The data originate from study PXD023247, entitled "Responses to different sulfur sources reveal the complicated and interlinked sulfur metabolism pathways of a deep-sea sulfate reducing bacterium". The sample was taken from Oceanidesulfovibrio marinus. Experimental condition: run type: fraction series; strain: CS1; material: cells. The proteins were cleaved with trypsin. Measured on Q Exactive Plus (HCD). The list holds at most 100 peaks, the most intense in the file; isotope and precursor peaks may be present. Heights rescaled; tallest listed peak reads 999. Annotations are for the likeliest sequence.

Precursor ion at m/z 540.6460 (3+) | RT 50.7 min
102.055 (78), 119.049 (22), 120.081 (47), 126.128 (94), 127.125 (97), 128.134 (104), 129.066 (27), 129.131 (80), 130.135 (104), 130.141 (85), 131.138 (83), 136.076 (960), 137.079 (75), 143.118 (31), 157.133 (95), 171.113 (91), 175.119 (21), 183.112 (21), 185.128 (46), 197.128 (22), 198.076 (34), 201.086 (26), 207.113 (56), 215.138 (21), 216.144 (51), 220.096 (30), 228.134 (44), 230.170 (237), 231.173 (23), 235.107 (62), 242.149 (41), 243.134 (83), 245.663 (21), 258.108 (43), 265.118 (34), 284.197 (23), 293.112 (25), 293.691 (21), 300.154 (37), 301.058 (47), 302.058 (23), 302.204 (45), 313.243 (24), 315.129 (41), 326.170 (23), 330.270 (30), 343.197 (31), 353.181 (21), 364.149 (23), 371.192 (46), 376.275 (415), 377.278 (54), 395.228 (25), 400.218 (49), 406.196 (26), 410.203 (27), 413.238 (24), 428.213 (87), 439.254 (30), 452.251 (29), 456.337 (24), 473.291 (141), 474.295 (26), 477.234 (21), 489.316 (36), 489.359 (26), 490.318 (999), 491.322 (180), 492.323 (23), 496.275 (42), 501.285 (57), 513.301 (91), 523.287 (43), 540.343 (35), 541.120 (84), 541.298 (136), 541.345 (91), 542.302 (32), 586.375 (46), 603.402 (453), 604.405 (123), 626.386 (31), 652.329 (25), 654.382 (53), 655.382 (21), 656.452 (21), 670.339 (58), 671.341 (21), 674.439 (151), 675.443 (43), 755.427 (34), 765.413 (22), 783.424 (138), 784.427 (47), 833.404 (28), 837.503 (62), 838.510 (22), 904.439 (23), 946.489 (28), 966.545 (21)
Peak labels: 376.275 (y_1) | 490.318 (y_2) | 245.663 (y_2^2) | 603.402 (y_3) | 302.204 (y_3^2) | 674.439 (y_4) | 837.503 (y_5) | 966.545 (y_6) | 171.113 (b_2) | 242.149 (b_3) | 371.192 (b_4) | 428.213 (b_5) | 654.382 (b_7) | 783.424 (b_8) | 946.489 (b_9) | 473.291 (y_2-NH3) | 586.375 (y_3-NH3) | 293.691 (y_3-NH3^2) | 353.181 (b_4-H2O) | 410.203 (b_5-H2O) | 523.287 (b_6-H2O) | 765.413 (b_8-H2O) | 143.118 (a_2) | 343.197 (a_4) | 400.218 (a_5) | 626.386 (a_7) | 755.427 (a_8) | 129.066 (int. GA) | 157.133 (int. AL-CO) | 185.128 (int. AL) | 201.086 (int. AE) | 207.113 (int. YA-CO) | 215.138 (int. IE-CO) | 228.134 (int. LN) | 235.107 (int. YA) | 243.134 (int. IE) | 258.108 (int. GAE) | 265.118 (int. EY-CO) | 284.197 (int. GII) | 293.112 (int. EY) | 300.154 (int. EGI) | 315.129 (int. GAEG) | 364.149 (int. EYA) | 406.196 (int. IEY) | 413.238 (int. EGII) | 477.234 (int. IEYA) | 102.055 (imm(E)) | 136.076 (imm(Y)) | 230.170 (whole tag) | 126.128 (tag reporter) | 127.125 (tag reporter) | 128.134 (tag reporter) | 129.131 (tag reporter) | 130.135 (tag reporter) | 130.141 (tag reporter) | 131.138 (tag reporter) | 137.079 (imm(Y)+i) | 231.173 (whole tag+i) | 377.278 (y_1+i) | 474.295 (y_2-NH3+i) | 491.322 (y_2+i) | 492.323 (y_2+2i) | 604.405 (y_3+i) | 655.382 (b_7+i) | 675.443 (y_4+i) | 784.427 (b_8+i) | 838.510 (y_5+i)
Assignment: LGAEGIIEYALNK(tmt)
Est. probability: 99%
Chemical formula: C71[13C]4H123N16[15N]O22
Monoisotopic mass: 1618.9133 Da
Precursor mass error: +1.8 ppm
Bond coverage: 10 of 12
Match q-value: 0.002
Neutral mass: 1618.916 Da